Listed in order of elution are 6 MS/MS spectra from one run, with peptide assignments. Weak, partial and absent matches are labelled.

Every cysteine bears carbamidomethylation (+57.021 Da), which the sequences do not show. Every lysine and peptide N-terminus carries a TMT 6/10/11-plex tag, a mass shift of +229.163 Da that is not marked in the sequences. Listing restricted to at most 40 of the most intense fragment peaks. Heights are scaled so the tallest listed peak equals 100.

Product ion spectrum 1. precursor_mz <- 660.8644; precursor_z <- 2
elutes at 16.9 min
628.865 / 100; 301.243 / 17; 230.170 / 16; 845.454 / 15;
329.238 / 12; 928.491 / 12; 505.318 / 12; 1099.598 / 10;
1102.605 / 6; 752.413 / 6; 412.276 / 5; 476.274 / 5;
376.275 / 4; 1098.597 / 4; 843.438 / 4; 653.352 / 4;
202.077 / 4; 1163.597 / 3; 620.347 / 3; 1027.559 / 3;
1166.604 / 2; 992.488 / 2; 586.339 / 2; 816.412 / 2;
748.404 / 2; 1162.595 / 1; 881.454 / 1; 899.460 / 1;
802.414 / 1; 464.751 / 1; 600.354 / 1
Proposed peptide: VM(+15.99)PQDEK (almost certain)
Intensity explained: 82%
Backbone bonds with an ion: 6 of 6
Fragment assignments:
ion	m/z
precursor-CH4SO++	628.865
a1+	301.243
whole tag	230.170
y5+	845.454
b1+	329.238
y6-CH4SO+	928.491
y2+	505.318
b5-CH4SO+	752.413
b2-CH4SO+	412.276
b2+	476.274
y1+	376.275
y3+	620.347
y6+	992.488
b5+	816.412
y4+	748.404
b6-CH4SO+	881.454

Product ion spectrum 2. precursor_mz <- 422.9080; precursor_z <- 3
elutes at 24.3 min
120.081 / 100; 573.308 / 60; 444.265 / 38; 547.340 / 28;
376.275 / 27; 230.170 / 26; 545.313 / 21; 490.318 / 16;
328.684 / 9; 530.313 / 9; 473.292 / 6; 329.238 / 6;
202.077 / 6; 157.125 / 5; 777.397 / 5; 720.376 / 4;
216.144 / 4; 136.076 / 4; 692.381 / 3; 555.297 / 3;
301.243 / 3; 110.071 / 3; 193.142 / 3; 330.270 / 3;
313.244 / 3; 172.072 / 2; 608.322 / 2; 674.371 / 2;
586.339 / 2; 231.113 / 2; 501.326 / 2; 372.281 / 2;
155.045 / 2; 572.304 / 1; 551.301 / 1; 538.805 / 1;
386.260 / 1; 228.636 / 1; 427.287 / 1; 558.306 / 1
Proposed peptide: VDEFGNK (highly likely)
Intensity explained: 86%
Backbone bonds with an ion: 6 of 6
Fragment assignments:
ion	m/z
immonium F	120.081
b3+	573.308
b2+	444.265
y3+	547.340
y1+	376.275
whole tag	230.170
a3+	545.313
y2+	490.318
y3-NH3+	530.313
y2-NH3+	473.292
b1+	329.238
b5+	777.397
b4+	720.376
a4+	692.381
b3-H2O+	555.297
a1+	301.243
internal GN	172.072

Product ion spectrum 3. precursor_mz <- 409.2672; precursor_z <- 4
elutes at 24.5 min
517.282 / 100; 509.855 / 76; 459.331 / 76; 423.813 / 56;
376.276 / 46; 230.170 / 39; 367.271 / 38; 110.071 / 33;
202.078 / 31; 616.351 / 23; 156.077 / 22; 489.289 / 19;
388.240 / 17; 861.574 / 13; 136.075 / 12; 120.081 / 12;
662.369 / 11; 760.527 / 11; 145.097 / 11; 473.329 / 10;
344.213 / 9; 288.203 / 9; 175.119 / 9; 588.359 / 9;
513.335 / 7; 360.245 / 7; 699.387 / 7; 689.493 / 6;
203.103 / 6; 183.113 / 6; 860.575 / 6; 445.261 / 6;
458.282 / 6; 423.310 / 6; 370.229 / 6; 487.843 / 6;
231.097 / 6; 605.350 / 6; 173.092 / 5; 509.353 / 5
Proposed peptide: GTEVTALKK (almost certain)
Intensity explained: 69%
Backbone bonds with an ion: 7 of 8
Fragment assignments:
ion	m/z
b3+	517.282
y5++	509.855
y4++	459.331
y3++	423.813
y1+	376.276
whole tag	230.170
y2++	367.271
b4+	616.351
a3+	489.289
b2+	388.240
internal TA-CO	145.097
a4+	588.359
a2+	360.245
b5-H2O+	699.387
internal TE-CO	203.103
b2-H2O+	370.229
internal TE	231.097
internal TA	173.092

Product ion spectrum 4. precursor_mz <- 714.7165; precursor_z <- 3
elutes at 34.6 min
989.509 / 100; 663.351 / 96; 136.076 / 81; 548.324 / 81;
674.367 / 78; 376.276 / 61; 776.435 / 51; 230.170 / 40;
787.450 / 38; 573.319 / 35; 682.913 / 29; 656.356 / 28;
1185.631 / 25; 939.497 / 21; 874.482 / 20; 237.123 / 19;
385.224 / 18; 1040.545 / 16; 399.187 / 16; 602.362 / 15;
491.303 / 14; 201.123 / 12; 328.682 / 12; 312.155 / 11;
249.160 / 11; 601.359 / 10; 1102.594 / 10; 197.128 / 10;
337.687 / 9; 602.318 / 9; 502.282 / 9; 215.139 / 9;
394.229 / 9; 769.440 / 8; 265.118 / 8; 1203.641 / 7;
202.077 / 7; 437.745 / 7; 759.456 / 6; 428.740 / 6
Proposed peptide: NTGATISDITYLDGDK (more likely than not) or NTGATLSDITYLDGDK (less likely)
I/L variants: identical fragment masses.
Fragment assignments (best match):
ion	m/z
b8+	989.509
y4+	663.351
immonium Y	136.076
y3+	548.324
b5+	674.367
y1+	376.276
y5+	776.435
whole tag	230.170
b6+	787.450
b4+	573.319
b5-H2O+	656.356
b10-H2O+	1185.631
y6+	939.497
b7+	874.482
internal TY-CO	237.123
y7+	1040.545
y2+	491.303
internal IS	201.123
b9+	1102.594
internal TI-H2O	197.128
b3+	502.282
internal TI	215.139
b6-H2O+	769.440
internal TY	265.118
b10+	1203.641
a6+	759.456

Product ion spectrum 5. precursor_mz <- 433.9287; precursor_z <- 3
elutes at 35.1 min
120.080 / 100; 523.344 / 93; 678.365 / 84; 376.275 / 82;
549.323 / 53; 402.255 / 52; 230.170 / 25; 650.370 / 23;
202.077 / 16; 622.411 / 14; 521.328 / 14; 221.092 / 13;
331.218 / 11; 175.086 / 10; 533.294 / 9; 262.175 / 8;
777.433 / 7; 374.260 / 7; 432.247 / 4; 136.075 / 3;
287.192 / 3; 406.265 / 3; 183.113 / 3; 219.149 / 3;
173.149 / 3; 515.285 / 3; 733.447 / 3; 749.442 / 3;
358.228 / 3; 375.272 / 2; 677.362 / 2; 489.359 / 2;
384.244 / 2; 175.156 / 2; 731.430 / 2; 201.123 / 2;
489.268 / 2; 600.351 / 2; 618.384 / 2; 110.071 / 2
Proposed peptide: TAFEVFK (highly likely)
Intensity explained: 85%
Backbone bonds with an ion: 6 of 6
Fragment assignments:
ion	m/z
immonium F	120.080
y2+	523.344
b4+	678.365
y1+	376.275
b3+	549.323
b2+	402.255
whole tag	230.170
a4+	650.370
y3+	622.411
a3+	521.328
b1+	331.218
y2++	262.175
b5+	777.433
a2+	374.260
y4-H2O+	733.447
a5+	749.442
b2-H2O+	384.244

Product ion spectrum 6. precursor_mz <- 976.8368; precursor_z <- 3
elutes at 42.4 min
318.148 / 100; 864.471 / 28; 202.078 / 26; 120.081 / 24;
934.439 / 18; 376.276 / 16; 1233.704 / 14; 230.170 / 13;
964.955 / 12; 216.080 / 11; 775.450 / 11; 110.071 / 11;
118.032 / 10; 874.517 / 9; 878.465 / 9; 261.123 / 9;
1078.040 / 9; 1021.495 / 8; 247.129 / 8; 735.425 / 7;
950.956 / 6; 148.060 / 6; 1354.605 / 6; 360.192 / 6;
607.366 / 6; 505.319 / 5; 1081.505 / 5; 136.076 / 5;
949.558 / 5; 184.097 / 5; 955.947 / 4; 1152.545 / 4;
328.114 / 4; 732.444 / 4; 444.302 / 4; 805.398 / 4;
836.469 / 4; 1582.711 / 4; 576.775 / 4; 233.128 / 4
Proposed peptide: MDELSEFASDVEIPYVVGENVK (highly likely)
Intensity explained: 32%
Backbone bonds with an ion: 10 of 21
Fragment assignments:
ion	m/z
immonium F	120.081
b6+	934.439
y1+	376.276
y9+	1233.704
whole tag	230.170
y5+	775.450
y6+	874.517
b10+	1354.605
internal PYV	360.192
b7+	1081.505
immonium Y	136.076
b8+	1152.545
b5+	805.398
y13-H2O++	836.469
b12+	1582.711

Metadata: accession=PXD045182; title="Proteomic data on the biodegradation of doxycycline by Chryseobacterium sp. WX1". The origin of the sample is Chryseobacterium sp. P567. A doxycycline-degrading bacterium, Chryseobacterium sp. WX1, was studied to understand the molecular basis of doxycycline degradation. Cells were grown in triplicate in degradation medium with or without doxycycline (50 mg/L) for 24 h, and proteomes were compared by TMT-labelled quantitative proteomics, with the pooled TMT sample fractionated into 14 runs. Conditions of this sample: strain: WX1; material: cells; time: 24 h; medium: doxycycline degradation medium. Proteins were digested with trypsin. Acquired on Orbitrap Exploris 480 with HCD.